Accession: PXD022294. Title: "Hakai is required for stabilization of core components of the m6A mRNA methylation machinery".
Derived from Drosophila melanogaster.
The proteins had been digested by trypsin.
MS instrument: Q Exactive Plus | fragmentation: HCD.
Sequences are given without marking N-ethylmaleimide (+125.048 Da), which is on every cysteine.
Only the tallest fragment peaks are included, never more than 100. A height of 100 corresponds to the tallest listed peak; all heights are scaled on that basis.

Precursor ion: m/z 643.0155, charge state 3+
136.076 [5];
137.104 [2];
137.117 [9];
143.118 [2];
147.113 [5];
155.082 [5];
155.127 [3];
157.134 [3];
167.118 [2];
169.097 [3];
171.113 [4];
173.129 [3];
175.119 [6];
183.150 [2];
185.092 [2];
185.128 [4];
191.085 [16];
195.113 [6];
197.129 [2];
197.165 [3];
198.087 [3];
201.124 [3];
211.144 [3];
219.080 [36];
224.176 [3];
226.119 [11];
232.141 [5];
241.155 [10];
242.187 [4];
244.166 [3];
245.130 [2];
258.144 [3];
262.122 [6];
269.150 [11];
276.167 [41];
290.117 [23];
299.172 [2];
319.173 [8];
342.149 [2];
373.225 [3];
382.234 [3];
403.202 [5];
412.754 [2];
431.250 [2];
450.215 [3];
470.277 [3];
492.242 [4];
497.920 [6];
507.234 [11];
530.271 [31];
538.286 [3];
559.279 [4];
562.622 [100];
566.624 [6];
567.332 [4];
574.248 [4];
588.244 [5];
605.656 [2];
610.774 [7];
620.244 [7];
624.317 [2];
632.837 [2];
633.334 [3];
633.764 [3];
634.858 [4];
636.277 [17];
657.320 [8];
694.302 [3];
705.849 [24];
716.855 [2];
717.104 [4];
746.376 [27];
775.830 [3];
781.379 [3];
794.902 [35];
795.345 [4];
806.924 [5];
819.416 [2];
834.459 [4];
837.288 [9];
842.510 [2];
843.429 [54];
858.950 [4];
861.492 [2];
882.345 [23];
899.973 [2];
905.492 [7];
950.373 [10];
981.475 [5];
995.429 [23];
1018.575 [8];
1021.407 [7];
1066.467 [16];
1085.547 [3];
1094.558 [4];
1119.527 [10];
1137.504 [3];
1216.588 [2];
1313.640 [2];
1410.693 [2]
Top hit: KIPPPFKPQVTSDTDTR
Reliability: almost certain
Modified residues: none
Molecular formula: C86H139N23O27
Calculated monoisotopic mass: 1926.0211 Da
Error: +1.9 ppm
Matched intensity: 40%
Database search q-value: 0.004
Residues the ladder does not order: P5-F6, P8-V10, S12-D13, T14-D15
What each peak is: 175.119 (y1), 224.176 (b2-H2O), 242.187 (b2), 276.167 (y2), 373.225 (internal PFK), 470.277 (internal PPFK), 492.242 (y4), 530.271 (y14^3), 562.622 (y15^3), 567.332 (internal PPPFK), 624.317 (y11^2), 694.302 (y6), 746.376 (y13^2), 794.902 (y14^2), 795.345 (y7), 843.429 (y15^2), 899.973 (y16^2), 1119.527 (y10)